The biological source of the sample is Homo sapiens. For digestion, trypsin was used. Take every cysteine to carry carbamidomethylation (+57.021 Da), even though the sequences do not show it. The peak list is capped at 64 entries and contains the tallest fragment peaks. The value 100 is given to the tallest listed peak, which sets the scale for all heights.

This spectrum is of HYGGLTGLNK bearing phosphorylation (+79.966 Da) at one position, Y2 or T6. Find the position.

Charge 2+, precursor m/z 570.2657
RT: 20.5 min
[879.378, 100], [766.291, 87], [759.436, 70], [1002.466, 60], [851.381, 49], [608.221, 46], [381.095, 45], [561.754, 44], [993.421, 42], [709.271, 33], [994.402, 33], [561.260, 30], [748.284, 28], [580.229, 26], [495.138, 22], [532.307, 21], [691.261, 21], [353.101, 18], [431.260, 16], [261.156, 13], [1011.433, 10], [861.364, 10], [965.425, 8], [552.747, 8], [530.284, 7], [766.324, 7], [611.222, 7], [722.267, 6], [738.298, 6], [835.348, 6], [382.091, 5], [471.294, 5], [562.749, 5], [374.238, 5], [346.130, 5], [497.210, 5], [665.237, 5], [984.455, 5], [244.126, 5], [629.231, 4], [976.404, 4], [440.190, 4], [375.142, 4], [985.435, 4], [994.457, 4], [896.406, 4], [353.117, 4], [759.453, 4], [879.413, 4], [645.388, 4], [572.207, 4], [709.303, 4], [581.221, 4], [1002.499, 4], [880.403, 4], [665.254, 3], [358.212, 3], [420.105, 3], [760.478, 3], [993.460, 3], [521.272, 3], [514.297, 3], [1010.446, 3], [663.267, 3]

The residue carrying it is Y2: HY[Phospho]GGLTGLNK. Ion(s) b(2) at 381.095, b(5) at 608.221 and y(8) at 759.436: match for Y2, no match for T6.

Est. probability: 0.99
Peak labels:
- y(2)-NH3, 244.126
- y(2), 261.156
- b(6)-H2O(2+), 346.130
- a(2), 353.101
- y(3), 374.238
- b(2), 381.095
- b(3)-H2O, 420.105
- y(4), 431.260
- b(8)(2+), 440.190
- b(4), 495.138
- b(9)(2+), 497.210
- y(5)-H2O, 514.297
- p-H3PO4(2+), 521.272
- y(5), 532.307
- p-H2O(2+), 561.260
- p-NH3(2+), 561.754
- a(5), 580.229
- b(5), 608.221
- y(6), 645.388
- b(6)-H2O, 691.261
- b(6), 709.271
- a(7), 738.298
- b(7)-H2O, 748.284
- y(8), 759.436
- b(7), 766.291
- a(8), 851.381
- b(8)-H2O, 861.364
- b(8), 879.378
- a(9), 965.425
- y(9)-H2O, 984.455
- y(9)-NH3, 985.435
- b(9), 993.421
- y(9), 1002.466